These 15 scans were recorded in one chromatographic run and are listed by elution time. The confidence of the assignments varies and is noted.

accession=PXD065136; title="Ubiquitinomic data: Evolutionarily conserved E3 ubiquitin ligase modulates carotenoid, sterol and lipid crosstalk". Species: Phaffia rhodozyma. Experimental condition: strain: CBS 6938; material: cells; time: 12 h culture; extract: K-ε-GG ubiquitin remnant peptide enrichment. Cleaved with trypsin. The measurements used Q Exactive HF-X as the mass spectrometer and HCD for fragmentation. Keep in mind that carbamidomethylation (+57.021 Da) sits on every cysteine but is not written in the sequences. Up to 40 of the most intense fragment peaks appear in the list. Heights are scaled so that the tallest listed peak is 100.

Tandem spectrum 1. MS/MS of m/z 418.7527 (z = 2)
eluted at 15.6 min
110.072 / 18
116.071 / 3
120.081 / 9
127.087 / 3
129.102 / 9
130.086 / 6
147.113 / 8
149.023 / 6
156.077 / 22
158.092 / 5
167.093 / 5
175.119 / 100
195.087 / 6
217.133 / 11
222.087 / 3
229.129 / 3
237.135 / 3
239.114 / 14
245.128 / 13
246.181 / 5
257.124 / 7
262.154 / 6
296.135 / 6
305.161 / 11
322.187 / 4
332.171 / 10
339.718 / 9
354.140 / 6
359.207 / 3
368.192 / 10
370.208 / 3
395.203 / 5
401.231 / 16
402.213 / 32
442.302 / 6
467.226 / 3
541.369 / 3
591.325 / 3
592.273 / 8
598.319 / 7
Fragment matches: [(110.07, "imm. H"), (129.10, "y1-H2O"), (130.09, "y1-NH3"), (147.11, "y1"), (246.18, "y2"), (296.14, "b3"), (339.72, "y6^2"), (395.20, "b4"), (442.30, "y4"), (541.37, "y5"), (591.33, "b6")]
ID: SAHVPVVK
Probability correct: 99%
Formula: C38H65N11O10; Mass error: -0.9 ppm; Cleavage: one end was not made by the enzyme; Residues whose order the peaks leave open: S1-A2, P5-V6

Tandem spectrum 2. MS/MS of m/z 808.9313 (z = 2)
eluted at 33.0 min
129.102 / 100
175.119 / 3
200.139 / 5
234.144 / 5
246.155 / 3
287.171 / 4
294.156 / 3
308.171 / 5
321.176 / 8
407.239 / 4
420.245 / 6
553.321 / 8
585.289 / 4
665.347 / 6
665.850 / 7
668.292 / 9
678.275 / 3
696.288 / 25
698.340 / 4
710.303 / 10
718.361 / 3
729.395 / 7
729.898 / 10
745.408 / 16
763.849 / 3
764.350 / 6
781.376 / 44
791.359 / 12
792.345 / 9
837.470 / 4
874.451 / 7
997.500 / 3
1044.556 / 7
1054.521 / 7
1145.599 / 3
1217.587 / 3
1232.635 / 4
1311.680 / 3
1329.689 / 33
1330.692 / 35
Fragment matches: [(129.10, "y1-H2O"), (234.14, "y2"), (287.17, "b3"), (321.18, "y3"), (420.25, "y4"), (585.29, "internal-PSTGIE"), (665.35, "y13^2"), (665.85, "y13^2 13C"), (729.40, "y14^2"), (729.90, "y14^2 13C"), (745.41, "y7"), (874.45, "y8"), (1044.56, "y10"), (1145.60, "y11"), (1232.64, "y12"), (1311.68, "y13-H2O"), (1329.69, "y13"), (1330.69, "y13 13C")]
ID: SAKPSTGIEPVEVSSK selected as M+1
Probability correct: 99%
Formula: C69H118N18O26; Residues whose order the peaks leave open: S1-A2, G7-I8, P10-E12, S15-K16

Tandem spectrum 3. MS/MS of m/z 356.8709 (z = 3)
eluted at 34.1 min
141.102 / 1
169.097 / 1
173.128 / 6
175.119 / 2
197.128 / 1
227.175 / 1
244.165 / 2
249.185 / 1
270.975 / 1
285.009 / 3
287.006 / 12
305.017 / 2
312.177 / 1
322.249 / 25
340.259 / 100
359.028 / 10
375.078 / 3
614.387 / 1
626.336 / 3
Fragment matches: [(173.13, "a2"), (175.12, "y1"), (312.18, "y2"), (626.34, "y5")]
ID: SLQISNIHR selected as M+1
Probability correct: 65%

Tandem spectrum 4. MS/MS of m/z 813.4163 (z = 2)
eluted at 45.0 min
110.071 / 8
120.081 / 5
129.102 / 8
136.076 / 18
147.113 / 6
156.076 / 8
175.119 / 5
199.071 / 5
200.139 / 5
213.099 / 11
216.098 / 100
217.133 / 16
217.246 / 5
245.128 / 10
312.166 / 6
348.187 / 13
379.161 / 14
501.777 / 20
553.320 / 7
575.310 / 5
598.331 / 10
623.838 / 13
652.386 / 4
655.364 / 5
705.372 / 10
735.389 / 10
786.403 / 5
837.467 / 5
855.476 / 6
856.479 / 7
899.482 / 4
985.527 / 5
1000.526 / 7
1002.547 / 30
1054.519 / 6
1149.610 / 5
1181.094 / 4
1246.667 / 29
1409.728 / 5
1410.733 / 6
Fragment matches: [(110.07, "imm. H"), (120.08, "imm. F"), (129.10, "y1-H2O"), (136.08, "imm. Y"), (147.11, "y1"), (199.07, "b2-NH3"), (216.10, "b2"), (217.13, "internal-PF-CO"), (245.13, "internal-PF"), (348.19, "y3"), (379.16, "b3"), (501.78, "y9^2"), (575.31, "y10^2"), (598.33, "y5"), (623.84, "y11^2"), (655.36, "internal-PAVHHI"), (705.37, "y12^2"), (735.39, "y6"), (985.53, "y9-NH3"), (1002.55, "y9"), (1149.61, "y10"), (1246.67, "y11"), (1409.73, "y12"), (1410.73, "y12 13C")]
ID: SQYPFPAVHHISNK selected as M+1
Probability correct: 99%
Formula: C75H109N21O20; Residues whose order the peaks leave open: S1-Q2, P6-V8, H10-I11, S12-N13

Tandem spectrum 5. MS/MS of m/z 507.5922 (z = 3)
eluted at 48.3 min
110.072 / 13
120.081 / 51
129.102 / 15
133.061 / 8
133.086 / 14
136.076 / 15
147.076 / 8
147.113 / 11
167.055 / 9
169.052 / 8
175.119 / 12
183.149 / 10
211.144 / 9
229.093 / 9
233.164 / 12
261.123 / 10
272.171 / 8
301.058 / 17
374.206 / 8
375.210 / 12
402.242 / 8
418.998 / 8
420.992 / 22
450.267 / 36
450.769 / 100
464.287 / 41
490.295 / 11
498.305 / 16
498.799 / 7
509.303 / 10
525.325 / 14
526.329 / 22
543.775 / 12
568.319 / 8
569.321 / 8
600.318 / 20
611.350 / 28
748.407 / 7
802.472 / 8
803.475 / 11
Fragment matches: [(110.07, "imm. H"), (120.08, "imm. F"), (147.08, "a2"), (175.12, "y1"), (272.17, "y2"), (543.78, "y9^2"), (600.32, "y10^2"), (611.35, "y5"), (748.41, "y6")]
ID: SSFLSNHHPEIPR
Probability correct: 99%
Formula: C67H101N21O20; Mass error: +1.0 ppm; Cleavage: one end was not made by the enzyme; Residues whose order the peaks leave open: S1-F3, S5-H7, P9-I11

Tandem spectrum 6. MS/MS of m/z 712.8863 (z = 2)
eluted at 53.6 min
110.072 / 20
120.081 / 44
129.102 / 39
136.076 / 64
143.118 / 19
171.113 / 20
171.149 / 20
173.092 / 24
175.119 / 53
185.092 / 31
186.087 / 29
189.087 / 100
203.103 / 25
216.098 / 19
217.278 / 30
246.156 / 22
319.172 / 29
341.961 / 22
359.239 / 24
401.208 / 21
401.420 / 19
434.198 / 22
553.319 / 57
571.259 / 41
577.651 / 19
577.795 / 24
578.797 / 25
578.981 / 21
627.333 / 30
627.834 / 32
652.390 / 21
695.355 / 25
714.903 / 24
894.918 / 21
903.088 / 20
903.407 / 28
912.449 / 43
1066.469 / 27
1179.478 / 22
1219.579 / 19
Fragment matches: [(110.07, "imm. H"), (143.12, "a2"), (171.11, "b2"), (175.12, "y1"), (319.17, "y3"), (434.20, "y4"), (571.26, "y5"), (577.80, "y9^2"), (627.33, "y10^2"), (627.83, "y10^2 13C"), (912.45, "y8")]
ID: GIVK[+114.0429]DIIHDSGR selected as M+1
Probability correct: 99%
Formula: C60H102N20O20; Residues whose order the peaks leave open: G1-I2, D5-I7, S10-G11

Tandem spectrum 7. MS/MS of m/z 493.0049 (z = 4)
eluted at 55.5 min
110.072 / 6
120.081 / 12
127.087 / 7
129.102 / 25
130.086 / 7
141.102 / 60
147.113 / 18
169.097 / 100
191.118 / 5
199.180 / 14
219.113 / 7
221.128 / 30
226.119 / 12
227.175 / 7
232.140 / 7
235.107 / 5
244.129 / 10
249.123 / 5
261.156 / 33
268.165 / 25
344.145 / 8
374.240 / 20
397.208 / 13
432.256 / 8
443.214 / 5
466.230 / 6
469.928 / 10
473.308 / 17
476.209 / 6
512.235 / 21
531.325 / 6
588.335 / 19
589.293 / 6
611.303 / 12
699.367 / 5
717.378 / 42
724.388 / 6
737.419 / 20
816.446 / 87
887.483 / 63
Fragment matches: [(110.07, "imm. H"), (120.08, "imm. F"), (127.09, "a2"), (432.26, "y4"), (469.93, "y12^3"), (531.33, "y5")]
ID: GPDFGSPK[+114.0429]ELGTHVSVAR selected as M+1
Probability correct: 45%

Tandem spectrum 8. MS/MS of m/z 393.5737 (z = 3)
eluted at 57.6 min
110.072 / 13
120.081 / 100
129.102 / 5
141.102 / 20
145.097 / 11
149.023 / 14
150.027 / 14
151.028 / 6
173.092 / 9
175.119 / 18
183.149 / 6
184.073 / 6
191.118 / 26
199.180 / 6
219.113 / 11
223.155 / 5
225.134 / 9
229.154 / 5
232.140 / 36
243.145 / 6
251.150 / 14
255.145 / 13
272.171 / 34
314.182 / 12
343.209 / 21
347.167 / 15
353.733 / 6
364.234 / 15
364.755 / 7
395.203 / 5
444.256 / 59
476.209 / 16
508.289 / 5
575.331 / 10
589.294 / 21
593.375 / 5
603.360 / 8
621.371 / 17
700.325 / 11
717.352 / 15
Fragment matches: [(110.07, "imm. H"), (175.12, "y1"), (199.18, "a2"), (255.15, "y2-NH3"), (272.17, "y2"), (343.21, "y3"), (364.23, "b3"), (395.20, "internal-HLSG"), (444.26, "y4"), (593.38, "a6"), (603.36, "b6-H2O"), (621.37, "b6")]
ID: ILHLSGITAPR selected as M+1
Probability correct: 99%
Formula: C53H92N16O14; Residues whose order the peaks leave open: I1-H3, L4-G6

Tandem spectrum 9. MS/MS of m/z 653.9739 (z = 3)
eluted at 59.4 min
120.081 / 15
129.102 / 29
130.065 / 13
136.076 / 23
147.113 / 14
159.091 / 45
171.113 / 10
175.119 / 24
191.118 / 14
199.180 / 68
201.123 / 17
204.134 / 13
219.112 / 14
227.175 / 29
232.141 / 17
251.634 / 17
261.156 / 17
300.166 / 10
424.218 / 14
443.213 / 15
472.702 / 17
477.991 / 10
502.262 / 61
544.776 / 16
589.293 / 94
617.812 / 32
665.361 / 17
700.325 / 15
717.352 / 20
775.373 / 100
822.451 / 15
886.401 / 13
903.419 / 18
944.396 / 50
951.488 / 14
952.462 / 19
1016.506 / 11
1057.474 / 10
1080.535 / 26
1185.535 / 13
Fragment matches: [(159.09, "imm. W"), (175.12, "y1"), (251.63, "y4^2"), (443.21, "y7-H2O^2"), (472.70, "b9^2"), (502.26, "y4"), (589.29, "y5"), (700.33, "b7"), (775.37, "y6"), (944.40, "b9"), (1016.51, "y8"), (1057.47, "b10"), (1185.54, "b11")]
ID: TSHTSSVEDLQWSPTER
Probability correct: 99%
Formula: C82H126N24O32; Mass error: +1.5 ppm; Cleavage: one end was not made by the enzyme; Residues whose order the peaks leave open: T1-V7, E8-D9, P14-E16

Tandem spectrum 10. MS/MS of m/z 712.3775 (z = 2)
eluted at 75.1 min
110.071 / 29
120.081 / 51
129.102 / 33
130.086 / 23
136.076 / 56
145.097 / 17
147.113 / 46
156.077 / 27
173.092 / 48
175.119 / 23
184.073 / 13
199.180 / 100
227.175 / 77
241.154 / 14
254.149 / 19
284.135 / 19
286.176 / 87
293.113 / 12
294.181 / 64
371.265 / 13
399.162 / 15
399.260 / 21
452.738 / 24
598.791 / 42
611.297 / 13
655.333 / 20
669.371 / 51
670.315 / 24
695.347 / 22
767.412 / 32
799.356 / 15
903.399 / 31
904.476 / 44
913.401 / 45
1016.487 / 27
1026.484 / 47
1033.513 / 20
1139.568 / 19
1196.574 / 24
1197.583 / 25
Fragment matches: [(110.07, "imm. H"), (120.08, "imm. F"), (129.10, "y1-H2O"), (130.09, "y1-NH3"), (136.08, "imm. Y"), (147.11, "y1"), (199.18, "a2"), (227.18, "b2"), (293.11, "internal-YE"), (294.18, "y2"), (452.74, "y7^2"), (598.79, "y9^2"), (655.33, "y10^2"), (767.41, "y6"), (903.40, "b7"), (904.48, "y7"), (1016.49, "b8"), (1033.51, "y8"), (1196.57, "y9"), (1197.58, "y9 13C")]
ID: LLYEHSCLLFK selected as M+1
Probability correct: 99%
Formula: C67H103N15O17S; Residues whose order the peaks leave open: S6-C7

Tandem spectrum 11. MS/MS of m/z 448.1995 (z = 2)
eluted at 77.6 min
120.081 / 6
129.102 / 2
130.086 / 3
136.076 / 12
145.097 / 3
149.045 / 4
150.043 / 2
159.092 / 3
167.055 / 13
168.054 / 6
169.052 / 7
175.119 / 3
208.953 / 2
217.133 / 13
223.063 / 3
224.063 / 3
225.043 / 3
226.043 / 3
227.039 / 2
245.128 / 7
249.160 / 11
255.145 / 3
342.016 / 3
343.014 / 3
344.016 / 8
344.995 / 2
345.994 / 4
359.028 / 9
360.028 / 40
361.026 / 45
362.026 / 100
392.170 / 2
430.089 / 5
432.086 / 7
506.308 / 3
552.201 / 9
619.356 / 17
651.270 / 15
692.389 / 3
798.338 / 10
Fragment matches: [(120.08, "imm. F"), (175.12, "y1"), (217.13, "a2"), (245.13, "b2"), (392.17, "y3"), (552.20, "y4"), (651.27, "y5"), (798.34, "y6")]
ID: PFVCGCR
Probability correct: 85%
Formula: C37H58N12O10S2; Mass error: +0.5 ppm; Cleavage: one end was not made by the enzyme; Residues whose order the peaks leave open: G5-C6

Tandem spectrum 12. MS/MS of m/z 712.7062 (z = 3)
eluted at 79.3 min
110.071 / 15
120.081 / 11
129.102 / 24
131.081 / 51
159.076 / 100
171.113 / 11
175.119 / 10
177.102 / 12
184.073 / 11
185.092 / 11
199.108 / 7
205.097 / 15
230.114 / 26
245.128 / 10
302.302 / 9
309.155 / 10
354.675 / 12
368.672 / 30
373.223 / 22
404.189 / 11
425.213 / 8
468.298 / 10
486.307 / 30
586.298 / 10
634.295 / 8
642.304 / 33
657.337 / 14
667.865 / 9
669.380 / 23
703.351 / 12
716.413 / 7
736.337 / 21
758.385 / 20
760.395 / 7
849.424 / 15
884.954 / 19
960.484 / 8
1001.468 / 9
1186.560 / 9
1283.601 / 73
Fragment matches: [(120.08, "imm. F"), (175.12, "y1"), (177.10, "a2"), (205.10, "b2"), (703.35, "y11^2"), (716.41, "y4"), (960.48, "y6")]
ID: GFVNSLLSASSLEDGK[+114.0429]K[+114.0429]R
Probability correct: 35%

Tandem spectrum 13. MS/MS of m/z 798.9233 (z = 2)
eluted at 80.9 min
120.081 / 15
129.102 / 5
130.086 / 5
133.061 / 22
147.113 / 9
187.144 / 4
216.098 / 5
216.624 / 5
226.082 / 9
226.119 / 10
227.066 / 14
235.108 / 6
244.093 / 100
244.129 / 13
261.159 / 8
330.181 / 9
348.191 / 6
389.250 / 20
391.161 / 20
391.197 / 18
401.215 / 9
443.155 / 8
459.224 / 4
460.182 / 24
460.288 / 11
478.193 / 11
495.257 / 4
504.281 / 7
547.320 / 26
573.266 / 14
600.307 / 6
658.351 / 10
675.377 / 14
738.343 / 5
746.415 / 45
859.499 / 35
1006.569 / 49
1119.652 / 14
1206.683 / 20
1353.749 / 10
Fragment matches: [(120.08, "imm. F"), (129.10, "y1-H2O"), (130.09, "y1-NH3"), (147.11, "y1"), (216.10, "a2"), (226.08, "b2-H2O"), (227.07, "b2-NH3"), (235.11, "internal-FS"), (244.09, "b2"), (261.16, "internal-LF"), (330.18, "internal-FSL-H2O"), (348.19, "internal-FSL"), (389.25, "y2"), (391.16, "b3"), (401.22, "internal-SAK[+114.0429]"), (460.18, "b4-H2O"), (460.29, "y3"), (478.19, "b4"), (495.26, "internal-FSLF"), (547.32, "y4"), (573.27, "b5-H2O"), (658.35, "y5-NH3"), (675.38, "y5"), (738.34, "b6"), (746.42, "y6"), (859.50, "y7"), (1006.57, "y8"), (1119.65, "y9"), (1206.68, "y10"), (1353.75, "y11")]
ID: DQFSLFLAQSAK[+114.0429]K
Probability correct: 99%
Formula: C72H113N19O22; Mass error: +0.8 ppm; Cleavage: one end was not made by the enzyme; Residues whose order the peaks leave open: D1-Q2

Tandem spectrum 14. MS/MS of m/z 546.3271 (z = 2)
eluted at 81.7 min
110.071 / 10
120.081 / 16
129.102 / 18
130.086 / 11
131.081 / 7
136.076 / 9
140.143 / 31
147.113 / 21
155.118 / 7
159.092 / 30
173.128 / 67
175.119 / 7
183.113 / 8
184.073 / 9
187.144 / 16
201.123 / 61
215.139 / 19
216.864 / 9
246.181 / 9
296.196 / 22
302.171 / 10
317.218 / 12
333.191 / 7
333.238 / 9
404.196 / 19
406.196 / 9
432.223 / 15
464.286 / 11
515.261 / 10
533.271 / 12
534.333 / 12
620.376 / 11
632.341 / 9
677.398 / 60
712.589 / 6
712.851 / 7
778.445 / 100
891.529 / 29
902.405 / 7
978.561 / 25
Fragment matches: [(120.08, "imm. F"), (129.10, "y1-H2O"), (130.09, "y1-NH3"), (147.11, "y1"), (173.13, "a2"), (183.11, "b2-H2O"), (187.14, "internal-IT-CO"), (201.12, "b2"), (215.14, "internal-IT"), (246.18, "y2"), (296.20, "b3-H2O"), (302.17, "internal-SIT"), (317.22, "y3"), (464.29, "y4"), (620.38, "y6"), (677.40, "y7"), (778.45, "y8"), (891.53, "y9"), (978.56, "y10")]
ID: LSITGGVFAVK
Probability correct: 99%
Formula: C51H86N12O14; Mass error: +0.9 ppm; Cleavage: one end was not made by the enzyme; Residues whose order the peaks leave open: G6-V7

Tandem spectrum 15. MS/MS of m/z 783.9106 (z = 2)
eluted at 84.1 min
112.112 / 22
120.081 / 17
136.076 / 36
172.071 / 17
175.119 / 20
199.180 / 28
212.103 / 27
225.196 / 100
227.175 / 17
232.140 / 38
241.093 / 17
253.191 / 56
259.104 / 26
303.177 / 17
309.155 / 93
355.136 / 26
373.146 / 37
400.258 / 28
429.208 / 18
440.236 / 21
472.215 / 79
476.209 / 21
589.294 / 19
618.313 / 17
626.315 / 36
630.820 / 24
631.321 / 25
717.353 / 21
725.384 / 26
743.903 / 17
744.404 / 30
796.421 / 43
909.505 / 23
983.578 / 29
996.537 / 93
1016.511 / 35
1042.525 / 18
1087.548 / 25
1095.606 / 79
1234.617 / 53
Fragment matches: [(172.07, "b2"), (175.12, "y1"), (241.09, "b3-H2O"), (259.10, "b3"), (303.18, "y3"), (355.14, "b4-H2O"), (373.15, "b4"), (440.24, "y4"), (472.22, "b5"), (626.32, "y5"), (725.38, "y6"), (796.42, "y7"), (909.51, "y8"), (996.54, "y9"), (1095.61, "y10")]
ID: [+43.0058]-AGSNVVSLAVWHGAR
Probability correct: 85%
Formula: C68H107N23O20; Mass error: +0.2 ppm; Residues whose order the peaks leave open: A1-G2, G13-A14